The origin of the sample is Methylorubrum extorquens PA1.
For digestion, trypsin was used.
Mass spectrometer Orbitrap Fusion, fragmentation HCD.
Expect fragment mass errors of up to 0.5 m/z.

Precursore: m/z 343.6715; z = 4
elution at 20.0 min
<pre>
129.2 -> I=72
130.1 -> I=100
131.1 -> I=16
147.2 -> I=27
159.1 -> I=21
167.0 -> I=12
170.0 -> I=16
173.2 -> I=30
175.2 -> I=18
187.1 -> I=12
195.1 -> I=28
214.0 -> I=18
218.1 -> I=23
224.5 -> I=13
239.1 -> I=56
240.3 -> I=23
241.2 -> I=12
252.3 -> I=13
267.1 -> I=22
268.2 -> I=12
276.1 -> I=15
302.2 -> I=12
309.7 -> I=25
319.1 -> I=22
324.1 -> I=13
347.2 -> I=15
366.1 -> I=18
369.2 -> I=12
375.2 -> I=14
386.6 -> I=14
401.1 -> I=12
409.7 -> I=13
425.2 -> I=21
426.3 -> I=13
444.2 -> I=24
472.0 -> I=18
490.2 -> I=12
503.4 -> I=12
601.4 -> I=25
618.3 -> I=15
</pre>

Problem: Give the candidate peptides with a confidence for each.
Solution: THWESLDREAK
Assignment confidence: 0.99
Not ruled out: n/a

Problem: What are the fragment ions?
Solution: y1-H2O (129.2), y1-NH3 (130.1), y1 (147.2), imm. W (159.1), y2 (218.1), b2 (239.1), y5++ (309.7), y3 (347.2), y6++ (366.1), y7++ (409.7), b3 (425.2), y4 (503.4), y5 (618.3)

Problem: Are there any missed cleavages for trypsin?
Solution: Cleavage did not occur after R8; the total is 1.

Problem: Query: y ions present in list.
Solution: y1, y2, y3, y4, y5, y6 and y7.

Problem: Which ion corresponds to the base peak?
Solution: Identity of m/z 130.1: y1-NH3 - the last residue (K), charge 1+ after loss of ammonia.

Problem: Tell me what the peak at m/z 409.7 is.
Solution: The ion y7++ accounts for m/z 409.7: the last 7 residues (SLDREAK), charge 2+.